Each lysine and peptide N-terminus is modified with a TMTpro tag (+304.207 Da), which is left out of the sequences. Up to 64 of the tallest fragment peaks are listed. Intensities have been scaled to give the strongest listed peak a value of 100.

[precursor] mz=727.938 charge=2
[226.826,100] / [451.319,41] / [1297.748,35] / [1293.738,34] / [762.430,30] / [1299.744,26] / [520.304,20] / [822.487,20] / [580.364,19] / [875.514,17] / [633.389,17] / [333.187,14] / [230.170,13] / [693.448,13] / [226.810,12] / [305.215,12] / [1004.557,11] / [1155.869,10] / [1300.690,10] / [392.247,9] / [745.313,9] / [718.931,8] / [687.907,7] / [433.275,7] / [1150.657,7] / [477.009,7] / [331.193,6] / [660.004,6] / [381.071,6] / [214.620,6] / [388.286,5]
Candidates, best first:
1. SQIEIQ[Deamidated]K, probability 0.99
Chemical formula: C52[13C]14H113N11[15N]4O20; Intensity explained: 40%; Bonds covered: 6 of 6; Organism: Bdellovibrio bacteriovorus
Peak assignments: 305.22: intact tag | 392.25: b1 | 451.32: y1 | 520.30: b2 | 580.36: y2 | 633.39: b3 | 693.45: y3 | 718.93: parent-H2O^2 | 762.43: b4 | 822.49: y4 | 875.51: b5 | 1004.56: b6

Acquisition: Digested with trypsin. What were the spectra measured on? Orbitrap Fusion Lumos.